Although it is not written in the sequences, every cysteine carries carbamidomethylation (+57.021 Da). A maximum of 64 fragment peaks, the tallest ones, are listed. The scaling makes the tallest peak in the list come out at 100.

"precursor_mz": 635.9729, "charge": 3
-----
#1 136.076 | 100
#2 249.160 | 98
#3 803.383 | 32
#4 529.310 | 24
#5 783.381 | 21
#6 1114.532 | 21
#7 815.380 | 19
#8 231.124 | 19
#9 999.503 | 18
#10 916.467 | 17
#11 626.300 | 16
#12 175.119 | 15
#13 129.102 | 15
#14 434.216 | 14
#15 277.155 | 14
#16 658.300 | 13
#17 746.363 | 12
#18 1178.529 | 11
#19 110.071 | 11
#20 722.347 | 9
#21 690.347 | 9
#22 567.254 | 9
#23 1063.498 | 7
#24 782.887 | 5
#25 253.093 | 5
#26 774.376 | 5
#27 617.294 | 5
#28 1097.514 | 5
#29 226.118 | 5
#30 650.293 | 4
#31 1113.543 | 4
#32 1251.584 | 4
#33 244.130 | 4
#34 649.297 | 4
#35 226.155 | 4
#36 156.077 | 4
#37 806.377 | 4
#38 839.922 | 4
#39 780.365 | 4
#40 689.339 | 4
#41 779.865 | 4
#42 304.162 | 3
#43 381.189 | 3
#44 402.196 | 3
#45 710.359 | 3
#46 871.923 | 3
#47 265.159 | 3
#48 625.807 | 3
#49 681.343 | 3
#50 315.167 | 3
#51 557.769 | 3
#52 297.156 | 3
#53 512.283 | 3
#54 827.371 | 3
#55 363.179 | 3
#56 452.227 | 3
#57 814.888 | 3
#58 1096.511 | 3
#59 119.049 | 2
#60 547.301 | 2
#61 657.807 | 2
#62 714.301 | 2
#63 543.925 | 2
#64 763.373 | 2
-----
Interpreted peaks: 110.071: H immonium, 136.076: Y immonium, 175.119: y1, 226.155: int PK, 244.130: int DK, 249.160: a2, 253.093: int HN[Deamidated], 265.159: y4++, 277.155: b2, 304.162: y2, 315.167: int ADK, 381.189: int DKH, 402.196: y7++, 452.227: int ADKH, 512.283: y4-NH3, 529.310: y4, 543.925: y14+++, 626.300: y11-CH4SO++, 649.297: y11-H2O++, 658.300: y11++, 689.339: y5, 690.347: y12-CH4SO++, 710.359: b6-H2O, 722.347: y12++, 746.363: y6, 779.865: y13++, 780.365: y13++ isotope, 783.381: y14-CH4SO++, 803.383: y7, 806.377: y14-H2O++, 815.380: y14++, 839.922: y15-CH4SO++, 871.923: y15++, 916.467: y8, 999.503: y9-CH4SO, 1063.498: y9, 1114.532: y10-CH4SO, 1178.529: y10, 1251.584: y11-CH4SO
Likeliest peptide: YIADKHN[Deamidated]M[Oxidation]LGGCPKER, 99%
Molecular formula: C80H128N24O26S2
Monoisotopic mass: 1904.8873 Da
Error: +5.0 ppm
Intensity explained: 81%
Protein match: Glutathione S-transferase class-mu 26 kDa isozyme (P08515)
Taxon: Schistosoma japonicum
Residues whose order the peaks leave open: P13-K14

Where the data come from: Sample origin: Homo sapiens. The study asks whether arginine methylation directly regulates AKT kinase activity and identifies PRMT5-mediated symmetric dimethylation of AKT1 at R391. For mass spectrometry, HA-AKT1 was expressed in HEK293T cells, immunoprecipitated, gel-purified and digested to map the methylation site. Recorded for this sample: strain: HEK293T; material: cells; genotype: HA-AKT1 overexpression; time: 48 h post transfection; extract: HA immunoprecipitation, AKT1 gel band. Proteins were proteolysed with trypsin. Fragmentation: HCD; instrument: Orbitrap Fusion Lumos.